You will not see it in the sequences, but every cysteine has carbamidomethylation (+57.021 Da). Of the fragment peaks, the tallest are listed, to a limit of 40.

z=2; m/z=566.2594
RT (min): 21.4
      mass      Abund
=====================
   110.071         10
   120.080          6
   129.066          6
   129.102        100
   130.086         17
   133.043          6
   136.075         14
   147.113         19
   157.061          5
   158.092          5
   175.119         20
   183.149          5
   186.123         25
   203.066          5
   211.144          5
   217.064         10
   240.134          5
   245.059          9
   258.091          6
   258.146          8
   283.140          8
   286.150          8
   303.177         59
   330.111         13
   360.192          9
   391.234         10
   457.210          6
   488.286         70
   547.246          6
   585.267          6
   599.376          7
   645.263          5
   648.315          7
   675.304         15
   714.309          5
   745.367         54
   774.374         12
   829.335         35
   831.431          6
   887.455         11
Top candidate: M[Oxidation]D[Dehydrated]LVQEDQR
Estimated confidence: 0.90
Competing matches: none in contention
PTMs: oxidation on M1 and dehydration on D2; Molecular formula: C45H74N14O18S; Error: +1.4 ppm; Bonds covered: 7 of 8; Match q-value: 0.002; Order not shown by the fragments: M1-D2
Identified fragments: y2 (303.177), b7 (829.335), y1 (175.119), y5 (675.304), y6 (774.374), y7 (887.455), a2 (217.064), b2 (245.059), y2-NH3 (286.150), y4 (547.246), b4 (457.210), b5 (585.267), b6 (714.309), y1-NH3 (158.092)

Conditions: Sample source (organism): Homo sapiens. Sample details: strain: HEK293T; material: cells; genotype: control vector; treatment: control (empty vector); extract: anti-Flag immunoprecipitation. The digest was prepared with trypsin. Which instrument and fragmentation? Orbitrap Fusion Lumos and HCD.